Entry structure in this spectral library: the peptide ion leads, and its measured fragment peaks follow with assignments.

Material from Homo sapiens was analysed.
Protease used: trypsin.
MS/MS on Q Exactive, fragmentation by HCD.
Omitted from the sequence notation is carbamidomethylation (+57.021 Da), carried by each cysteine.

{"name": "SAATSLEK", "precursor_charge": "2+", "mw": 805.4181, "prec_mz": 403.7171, "x": [102.055,110.071,115.087,117.066,120.081,129.102,130.050,130.086,131.081,145.061,147.113,157.133,159.076,159.113,173.092,173.129,175.071,175.119,185.092,189.087,201.123,208.260,217.081,223.155,226.155,227.066,229.118,230.113,231.113,240.134,242.113,246.156,251.150,258.145,260.124,264.684,276.155,284.160,315.677,327.202,330.166,332.108,351.194,355.197,373.208,389.239,431.213,442.253,450.579,458.234,462.228,476.271,484.240,528.359,549.264,554.827,577.318,620.314,621.312,630.344,648.355,706.390,719.392,755.404], "I": [7,11,5,3,3,35,3,7,100,3,13,4,54,7,5,4,3,7,3,4,9,3,5,3,8,3,3,4,3,5,11,8,5,11,4,4,15,4,2,3,3,3,4,6,3,7,2,8,3,3,3,19,3,4,3,3,25,3,4,13,62,3,11,3], "ann": ["Imm-E","","","","","y1-18","","y1-17","a2","","y1","","b2","","internal AT","internal SL-28","","","","internal TS","internal SL","","","","","","","b3","","","internal ATS-18","","","y2-18","internal ATS","","y2","","y6-18^2+","","internal SLE","","y7-18^2+","","internal ATSL","y3","internal TSLE","","","","","y4","","","","","y5","","","y6-18","y6","","y7",""]}
Certainty: 99%